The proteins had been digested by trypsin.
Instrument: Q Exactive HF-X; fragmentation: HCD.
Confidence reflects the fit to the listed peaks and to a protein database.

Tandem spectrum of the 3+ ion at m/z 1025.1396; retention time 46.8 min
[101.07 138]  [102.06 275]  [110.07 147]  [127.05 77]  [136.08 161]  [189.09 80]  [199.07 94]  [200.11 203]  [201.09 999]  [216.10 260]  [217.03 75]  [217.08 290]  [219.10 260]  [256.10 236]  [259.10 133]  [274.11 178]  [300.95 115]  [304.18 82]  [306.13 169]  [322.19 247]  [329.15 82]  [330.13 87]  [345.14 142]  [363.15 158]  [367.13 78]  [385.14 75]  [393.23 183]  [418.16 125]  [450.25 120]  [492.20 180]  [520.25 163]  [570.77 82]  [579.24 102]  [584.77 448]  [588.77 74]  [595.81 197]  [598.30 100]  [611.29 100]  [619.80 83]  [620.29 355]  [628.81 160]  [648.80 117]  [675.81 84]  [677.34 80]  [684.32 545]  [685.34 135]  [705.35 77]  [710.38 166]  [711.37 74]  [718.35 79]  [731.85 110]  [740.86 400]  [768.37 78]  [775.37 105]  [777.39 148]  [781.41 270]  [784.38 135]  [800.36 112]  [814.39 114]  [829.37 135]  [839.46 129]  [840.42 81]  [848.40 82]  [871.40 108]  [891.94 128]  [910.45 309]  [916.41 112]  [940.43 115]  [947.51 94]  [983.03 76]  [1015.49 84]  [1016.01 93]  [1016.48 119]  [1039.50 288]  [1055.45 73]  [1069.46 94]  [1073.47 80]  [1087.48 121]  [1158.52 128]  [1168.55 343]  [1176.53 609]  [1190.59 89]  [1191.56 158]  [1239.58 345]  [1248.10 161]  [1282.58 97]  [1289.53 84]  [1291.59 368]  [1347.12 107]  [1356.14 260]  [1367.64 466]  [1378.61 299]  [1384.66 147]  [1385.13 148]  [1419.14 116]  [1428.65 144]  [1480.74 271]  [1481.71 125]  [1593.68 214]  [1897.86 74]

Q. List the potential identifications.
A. ALHAGPYAEEEAQLSQSDPYSHLSEGSEA [high]

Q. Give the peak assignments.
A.
Q immonium 101.07
E immonium 102.06
H immonium 110.07
Y immonium 136.08
int(SE-CO) 189.09
int(SE-H2O) 199.07
int(AQ) 200.11
y2-H2O 201.09
int(SQ) 216.10
int(SE) 217.08
y2 219.10
int(SEG-H2O) 256.10
int(EE) 259.10
int(SEG) 274.11
b3-H2O 304.18
y3 306.13
b3 322.19
int(EAQ) 329.15
int(AEE) 330.13
y4-H2O 345.14
y4 363.15
b4 393.23
int(SQSD) 418.16
b5 450.25
y5 492.20
b10^2 520.25
y6 579.24
b11^2 584.77
y11^2 588.77
b12-H2O^2 611.29
b12^2 620.29
b13-NH3^2 675.81
b13^2 684.32
int(PYSHLS) 685.34
b7 710.38
b14^2 740.86
b15-H2O^2 775.37
b8 781.41
b15^2 784.38
y8 829.37
b16^2 848.40
b17^2 891.94
b9 910.45
y9 916.41
b18-H2O^2 940.43
b10 1039.50
y20-H2O^2 1073.47
y11-H2O 1158.52
b11 1168.55
y11 1176.53
b22^2 1191.56
b12 1239.58
b23^2 1248.10
b25-H2O^2 1347.12
b25^2 1356.14
b13 1367.64
y13 1378.61
b26^2 1384.66
b27-H2O^2 1419.14
b14 1480.74
y15 1593.68
b18 1897.86

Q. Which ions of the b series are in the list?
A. b3, b4, b5, b7, b8, b9, b10, b11, b12, b13, b14, b15, b16, b17, b18, b22, b23, b25 and b26.

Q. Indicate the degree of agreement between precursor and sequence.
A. Taking 1025.1268 as the calculated m/z, the error equals +12.5 ppm.

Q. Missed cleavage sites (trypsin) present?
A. No site was missed.